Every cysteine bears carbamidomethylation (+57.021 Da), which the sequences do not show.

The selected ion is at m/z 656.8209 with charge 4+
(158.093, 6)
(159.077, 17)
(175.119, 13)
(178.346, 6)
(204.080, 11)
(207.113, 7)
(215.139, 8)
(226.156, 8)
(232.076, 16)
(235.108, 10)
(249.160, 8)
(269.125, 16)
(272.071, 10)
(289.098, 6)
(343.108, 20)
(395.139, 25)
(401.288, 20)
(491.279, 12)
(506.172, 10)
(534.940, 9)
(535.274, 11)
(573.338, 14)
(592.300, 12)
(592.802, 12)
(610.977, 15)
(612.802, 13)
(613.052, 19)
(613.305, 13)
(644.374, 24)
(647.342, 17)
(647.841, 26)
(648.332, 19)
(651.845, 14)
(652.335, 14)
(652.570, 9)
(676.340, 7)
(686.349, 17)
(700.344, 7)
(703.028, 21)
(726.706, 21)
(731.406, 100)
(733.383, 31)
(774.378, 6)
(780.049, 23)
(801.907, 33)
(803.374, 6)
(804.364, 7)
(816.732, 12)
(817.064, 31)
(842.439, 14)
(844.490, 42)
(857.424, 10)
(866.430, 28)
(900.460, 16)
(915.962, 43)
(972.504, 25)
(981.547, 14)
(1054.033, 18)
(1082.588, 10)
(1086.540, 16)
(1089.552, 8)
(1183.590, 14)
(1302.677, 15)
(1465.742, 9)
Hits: {"GTQCAYIVEHYGYTHLSAGDLLR": "99%"}
Modifications: only the fixed ones; Molecular formula: C116H174N32O36S; Theoretical neutral mass: 2623.2489 Da; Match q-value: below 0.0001; Residues the ladder does not order: G1-T2, G12-Y13, G19-D20
Marked peaks: y1-NH3 (158.093) | b2 (159.077) | y1 (175.119) | internal CA-CO (204.080) | internal AY-CO (207.113) | internal CA (232.076) | internal AY (235.108) | b3-H2O (269.125) | internal QC (289.098) | internal CAY (395.139) | y3 (401.288) | y9²⁺ (491.279) | y14³⁺ (534.940) | y14³⁺ isotope (535.274) | y5 (573.338) | y16³⁺ (610.977) | y6 (644.374) | y12²⁺ (651.845) | precursor-NH3⁴⁺ (652.570) | y18³⁺ (703.028) | y19³⁺ (726.706) | y7 (731.406) | y13²⁺ (733.383) | y20³⁺ (780.049) | y14²⁺ (801.907) | y8 (844.490) | y15-H2O²⁺ (857.424) | y15²⁺ (866.430) | y16²⁺ (915.962) | y17²⁺ (972.504) | y9 (981.547) | y18²⁺ (1054.033) | y10 (1082.588) | y19²⁺ (1089.552) | y12 (1302.677) | y13 (1465.742)
Likely interfering peptide: KPWSLSFSFGR (2+), giving b2 (226.156) | y6 (700.344) | y8 (900.460) | y9 (1086.540) | y10 (1183.590)

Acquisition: The sample analysed here came from Arabidopsis thaliana. The sample: material: whole seedlings; time: 11 days old. Digestion enzyme: trypsin. Instrument and fragmentation method: Orbitrap Fusion Lumos, HCD.